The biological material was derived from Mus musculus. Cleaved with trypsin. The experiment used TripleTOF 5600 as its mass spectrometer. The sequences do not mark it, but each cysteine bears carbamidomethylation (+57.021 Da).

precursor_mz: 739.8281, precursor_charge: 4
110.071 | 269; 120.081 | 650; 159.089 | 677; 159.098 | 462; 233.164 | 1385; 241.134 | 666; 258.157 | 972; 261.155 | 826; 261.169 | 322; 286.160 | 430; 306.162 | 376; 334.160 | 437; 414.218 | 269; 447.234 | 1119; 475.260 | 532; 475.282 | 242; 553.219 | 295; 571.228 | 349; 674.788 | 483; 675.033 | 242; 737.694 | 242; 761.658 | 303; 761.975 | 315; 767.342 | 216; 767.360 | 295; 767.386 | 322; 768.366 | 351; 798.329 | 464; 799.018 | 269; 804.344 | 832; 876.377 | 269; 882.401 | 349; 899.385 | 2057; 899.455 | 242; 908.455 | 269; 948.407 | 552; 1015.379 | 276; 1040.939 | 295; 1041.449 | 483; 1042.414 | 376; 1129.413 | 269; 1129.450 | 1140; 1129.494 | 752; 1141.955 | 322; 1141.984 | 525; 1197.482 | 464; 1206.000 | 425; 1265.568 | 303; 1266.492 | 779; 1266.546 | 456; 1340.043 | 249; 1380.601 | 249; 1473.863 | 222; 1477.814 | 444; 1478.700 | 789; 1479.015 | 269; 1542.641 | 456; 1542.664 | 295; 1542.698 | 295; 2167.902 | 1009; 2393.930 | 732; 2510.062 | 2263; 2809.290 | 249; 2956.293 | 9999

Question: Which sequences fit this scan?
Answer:
* LFWVQDSGEGSHAYIHSCDYEGGSVR (99%)

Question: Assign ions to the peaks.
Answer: {"110.071": "imm. H", "120.081": "imm. F", "159.089": "imm. W", "233.164": "a2", "261.155": "b2", "447.234": "b3", "475.260": "y5", "674.788": "y24++++", "675.033": "y24++++ isotope", "761.658": "y21+++", "767.360": "y7", "804.344": "y22+++", "882.401": "y8", "899.385": "y24+++", "948.407": "y25+++", "1040.939": "y19++", "1041.449": "y19++ isotope", "1042.414": "y9", "1129.450": "y10", "1141.984": "y21++", "1197.482": "y22-NH3++", "1206.000": "y22++", "1266.492": "y11", "1340.043": "y24-NH3++", "1542.664": "y13", "2167.902": "y20", "2393.930": "y22-NH3", "2510.062": "y23", "2956.293": "prec"}